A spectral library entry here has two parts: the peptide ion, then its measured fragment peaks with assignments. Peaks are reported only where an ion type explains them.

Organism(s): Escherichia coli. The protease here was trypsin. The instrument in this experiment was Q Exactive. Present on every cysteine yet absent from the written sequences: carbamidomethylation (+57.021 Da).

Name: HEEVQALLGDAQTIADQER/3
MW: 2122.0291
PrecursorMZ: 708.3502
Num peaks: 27
175.119 246 y_1
187.071 52 DA internal
200.103 173 QA internal
244.093 81 DQ internal
267.108 174 b_2
286.140 204 LGD internal
304.162 62 y_2
357.177 78 y_6-H2O(2+)
415.195 58 y_3-NH3
432.220 389 y_3
495.221 170 b_4
547.245 446 y_4
618.284 697 y_5
623.278 356 b_5
694.314 999 b_6
731.366 522 y_6
807.400 913 b_7
832.417 600 y_7
920.488 293 b_8
943.453 80 y_8-NH3
960.474 219 y_8
1031.509 93 y_9
1092.523 95 b_10
1146.543 75 y_10
1163.564 76 b_11
1203.557 323 y_11
1316.649 65 y_12
Estimated confidence: 0.99

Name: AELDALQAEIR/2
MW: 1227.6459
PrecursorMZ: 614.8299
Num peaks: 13
86.097 676 Imm-L/I
102.055 184 Imm-E
173.092 733 a_2
175.119 191 y_1
201.087 999 b_2
229.118 184 LD internal
288.202 361 y_2
300.155 219 LDA internal
488.282 176 y_4
729.429 266 y_6
800.461 264 y_7
915.491 545 y_8
1028.580 289 y_9
Estimated confidence: 0.99

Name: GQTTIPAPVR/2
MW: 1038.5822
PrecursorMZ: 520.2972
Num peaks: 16
72.081 86 Imm-V
74.061 56 Imm-T
84.045 320 Imm-Q-NH3
86.097 999 Imm-L/I
101.071 66 Imm-Q
169.061 139 b_2-NH3
175.119 112 y_1
186.087 260 b_2
269.124 45 b_3-H2O
287.134 38 b_3
354.214 60 y_3-NH3
370.173 96 b_4-H2O
371.240 40 y_3
652.412 70 y_6
753.461 81 y_7
854.508 112 y_8
Estimated confidence: 0.99

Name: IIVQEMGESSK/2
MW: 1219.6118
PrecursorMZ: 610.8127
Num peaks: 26
86.097 999 Imm-L/I
101.071 24 Imm-Q
102.055 78 Imm-E
104.053 17 Imm-M
129.102 152 y_1-H2O
130.086 29 y_1-NH3
147.113 50 y_1
187.071 19 GE internal
199.180 584 a_2
227.175 344 b_2
228.134 86 VQ internal
234.145 27 y_2
258.109 21 QE internal
321.176 67 y_3
326.244 17 b_3
357.177 26 VQE internal
450.219 16 y_4
507.241 74 y_5
638.282 78 y_6
749.311 25 y_7-H2O
767.321 116 y_7
877.367 17 y_8-H2O
878.354 67 y_8-NH3
895.380 80 y_8
994.448 210 y_9
1107.531 27 y_10
Estimated confidence: 0.99